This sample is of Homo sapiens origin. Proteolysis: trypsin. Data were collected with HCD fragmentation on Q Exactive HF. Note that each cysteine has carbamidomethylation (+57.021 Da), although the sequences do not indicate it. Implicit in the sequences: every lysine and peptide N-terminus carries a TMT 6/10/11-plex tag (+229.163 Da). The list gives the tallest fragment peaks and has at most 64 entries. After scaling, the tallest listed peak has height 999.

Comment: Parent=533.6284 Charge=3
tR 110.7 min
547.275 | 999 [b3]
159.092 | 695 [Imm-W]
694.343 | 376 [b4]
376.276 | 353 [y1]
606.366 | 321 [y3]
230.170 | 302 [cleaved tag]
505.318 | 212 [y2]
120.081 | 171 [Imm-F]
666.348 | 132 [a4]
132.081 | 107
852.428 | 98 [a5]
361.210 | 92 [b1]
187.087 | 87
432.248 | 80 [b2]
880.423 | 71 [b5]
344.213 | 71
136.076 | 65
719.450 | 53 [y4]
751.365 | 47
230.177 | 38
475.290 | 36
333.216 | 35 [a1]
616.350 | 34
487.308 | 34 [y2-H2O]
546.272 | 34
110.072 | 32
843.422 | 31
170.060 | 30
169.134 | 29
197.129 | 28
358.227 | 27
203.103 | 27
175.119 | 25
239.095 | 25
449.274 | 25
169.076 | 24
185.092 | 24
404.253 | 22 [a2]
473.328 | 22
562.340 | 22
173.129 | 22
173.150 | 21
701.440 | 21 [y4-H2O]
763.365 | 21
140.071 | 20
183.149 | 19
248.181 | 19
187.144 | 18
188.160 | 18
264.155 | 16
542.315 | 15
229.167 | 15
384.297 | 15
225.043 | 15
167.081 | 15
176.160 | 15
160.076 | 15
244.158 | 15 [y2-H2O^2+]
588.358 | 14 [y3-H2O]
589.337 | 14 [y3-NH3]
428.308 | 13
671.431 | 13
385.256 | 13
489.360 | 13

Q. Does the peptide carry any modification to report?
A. No, nothing to report.

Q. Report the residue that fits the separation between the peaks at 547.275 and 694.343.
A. They sit 147.068 apart, and that matches phenylalanine (F) (residue mass 147.068).

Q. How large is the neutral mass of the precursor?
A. The neutral mass is 1597.863 Da, from (m/z − 1.00728) × 3.

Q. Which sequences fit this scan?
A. MADFWLTEK [firm]

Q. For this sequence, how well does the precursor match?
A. The calculated m/z comes out at 533.6266, for an error of +3.4 ppm.

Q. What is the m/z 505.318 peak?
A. What appears at m/z 505.318 is y2, namely the last 2 residues (EK), charge 1+.

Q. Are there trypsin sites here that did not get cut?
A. Zero.

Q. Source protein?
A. Large ribosomal subunit protein bL17m (MRPL17, Q9NRX2), residues 75 to 83.